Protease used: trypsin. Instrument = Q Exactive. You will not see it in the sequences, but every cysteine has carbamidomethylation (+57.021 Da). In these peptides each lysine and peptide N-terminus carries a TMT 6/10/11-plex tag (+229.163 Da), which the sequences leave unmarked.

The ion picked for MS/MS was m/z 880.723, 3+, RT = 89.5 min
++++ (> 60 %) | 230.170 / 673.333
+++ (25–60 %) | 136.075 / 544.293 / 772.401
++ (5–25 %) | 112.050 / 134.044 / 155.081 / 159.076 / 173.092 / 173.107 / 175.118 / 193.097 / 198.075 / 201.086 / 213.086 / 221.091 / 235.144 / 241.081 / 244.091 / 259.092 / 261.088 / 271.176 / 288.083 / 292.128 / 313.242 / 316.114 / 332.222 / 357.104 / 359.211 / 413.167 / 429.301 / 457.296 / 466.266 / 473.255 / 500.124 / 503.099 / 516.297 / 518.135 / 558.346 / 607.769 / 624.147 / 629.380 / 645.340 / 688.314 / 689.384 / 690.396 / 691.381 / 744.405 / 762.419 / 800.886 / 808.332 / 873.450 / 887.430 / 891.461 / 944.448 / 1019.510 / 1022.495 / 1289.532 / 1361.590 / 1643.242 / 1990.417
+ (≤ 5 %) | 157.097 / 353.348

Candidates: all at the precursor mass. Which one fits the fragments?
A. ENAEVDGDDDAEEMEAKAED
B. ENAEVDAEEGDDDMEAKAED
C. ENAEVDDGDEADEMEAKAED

It's A: ENAEVDGDDDAEEMEAKAED.

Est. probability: 0.99
Peak assignments: b4 at 673.333; intact tag at 230.170; b5 at 772.401; b3 at 544.293; b2 at 473.255; y5 at 762.419; b10 at 1289.532; y4 at 691.381; y6 at 891.461; b6 at 887.430; a4 at 645.340; EAK internal at 558.346; b1 at 359.211; MEAK internal at 689.384; y7 at 1022.495; y5-18 at 744.405; a3 at 516.297; y1 at 134.044; y6-18 at 873.450; b7 at 944.448; DGD internal at 288.083; y3-18 at 316.114; EAKA internal at 629.380